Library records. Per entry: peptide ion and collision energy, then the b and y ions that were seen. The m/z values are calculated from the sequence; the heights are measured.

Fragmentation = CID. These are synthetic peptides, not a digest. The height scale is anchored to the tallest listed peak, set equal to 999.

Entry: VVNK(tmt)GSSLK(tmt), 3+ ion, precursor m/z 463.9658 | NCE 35
199.144 150 b2
288.700 80 y3(2+)
313.187 110 b3
332.216 20 y4(2+)
335.726 410 b4(2+)
360.726 20 y5(2+)
364.237 140 b5(2+)
376.276 699 y1
407.753 200 b6(2+)
451.269 90 b7(2+)
489.360 390 y2
507.811 170 b8(2+)
539.355 320 y6(2+)
576.392 599 y3
596.377 999 y7(2+)
645.911 40 y8(2+)
663.424 160 y4
670.445 30 b4
720.445 350 y5
727.466 20 b5

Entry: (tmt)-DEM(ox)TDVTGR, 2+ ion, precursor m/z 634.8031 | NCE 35
345.197 250 b1
432.257 999 y4
474.240 125 b2
837.350 749 b5
924.409 125 y8

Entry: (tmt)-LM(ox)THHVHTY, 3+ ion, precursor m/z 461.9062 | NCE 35
182.081 269 y1
283.129 576 y2
328.661 211 y5(2+)
343.254 134 b1
364.702 346 b4(2+)
397.191 58 y6(2+)
420.188 134 y3
433.231 327 b5(2+)
447.714 288 y7(2+)
482.765 365 b6(2+)
490.290 19 b2
519.256 192 y4
551.295 999 b7(2+)
591.337 58 b3
601.819 538 b8(2+)
656.315 173 y5
728.396 134 b4
865.455 19 b5
964.524 58 b6

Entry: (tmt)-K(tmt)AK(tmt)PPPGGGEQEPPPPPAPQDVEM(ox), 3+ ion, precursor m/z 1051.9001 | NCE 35
508.365 20 b3(2+)
556.892 30 b4(2+)
734.303 140 y6
803.998 30 b10(2+)
805.340 10 y7
868.027 70 b11(2+)
902.392 30 y8
932.548 999 b12(2+)
981.075 130 b13(2+)
999.445 90 y9
1015.723 80 b3
1029.601 100 b14(2+)
1078.128 110 b15(2+)
1096.498 80 y10
1112.776 10 b4
1126.654 60 b16(2+)
1193.551 50 y11
1210.699 789 b18(2+)
1290.604 220 y12
1323.255 50 b20(2+)
1380.768 40 b21(2+)
1430.302 140 b22(2+)
1494.823 10 b23(2+)
1864.090 40 b12

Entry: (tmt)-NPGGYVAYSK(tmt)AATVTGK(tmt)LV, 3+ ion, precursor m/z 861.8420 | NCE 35
344.213 210 b1
498.287 20 b3
544.847 20 y9(2+)
555.309 20 b4
588.428 30 y3
645.450 110 y4
718.372 80 b5
723.476 40 y10(2+)
746.497 200 y5
748.419 210 b10(2+)
766.992 70 y11(2+)
783.938 270 b11(2+)
817.441 120 b6
819.456 250 b12(2+)
845.566 90 y6
848.524 70 y12(2+)
869.980 90 b13(2+)
884.043 70 y13(2+)
888.478 100 b7
919.514 110 b14(2+)
933.577 90 y14(2+)
946.613 160 y7
970.038 140 b15(2+)
998.549 20 b16(2+)
1015.109 40 y15(2+)
1017.651 140 y8
1043.619 70 y16(2+)
1051.541 50 b8
1072.130 60 y17(2+)
1088.688 110 y9
1120.656 999 y18(2+)
1138.573 30 b9
1532.978 30 y11
1566.868 10 b11
1696.041 10 y12

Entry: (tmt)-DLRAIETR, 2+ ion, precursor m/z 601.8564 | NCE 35
175.119 20 y1
276.167 519 y2
345.197 240 b1
405.209 10 y3
429.761 999 y7(2+)
458.281 20 b2
464.277 30 b6(2+)
514.801 50 b7(2+)
518.293 20 y4
589.330 60 y5
614.382 20 b3
685.419 20 b4
798.503 40 b5
858.516 200 y7
927.546 500 b6
1028.594 40 b7

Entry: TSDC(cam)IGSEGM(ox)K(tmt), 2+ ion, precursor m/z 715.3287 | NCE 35
304.114 20 b3
376.276 160 y1
464.145 60 b4
483.760 20 y7(2+)
523.311 70 y2
563.775 150 y8(2+)
577.229 200 b5
580.333 460 y3
621.289 180 y9(2+)
634.250 80 b6
664.805 40 y10(2+)
709.375 80 y4
796.407 210 y5
850.325 170 b8
853.429 999 y6
907.346 20 b9
966.513 160 y7
1054.382 80 b10
1126.543 20 y8
1241.570 20 y9

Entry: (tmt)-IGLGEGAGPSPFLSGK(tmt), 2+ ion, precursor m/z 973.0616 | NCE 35
343.254 150 b1
376.276 80 y1
400.276 210 b2
433.297 220 y2
513.360 280 b3
520.329 440 y3
559.824 10 y9(2+)
570.381 210 b4
623.853 10 y11(2+)
633.413 260 y4
699.424 689 b5
756.445 430 b6
780.482 60 y5
801.938 40 y15(2+)
827.482 709 b7
877.534 879 y6
884.504 539 b8
981.557 30 b9
1061.619 629 y8
1068.589 410 b10
1118.641 999 y9
1165.641 10 b11
1189.678 220 y10
1246.699 819 y11
1312.710 200 b12
1375.742 110 y12
1425.794 260 b13
1432.763 380 y13
1512.826 110 b14
1545.847 70 y14
1569.847 60 b15
1602.869 380 y15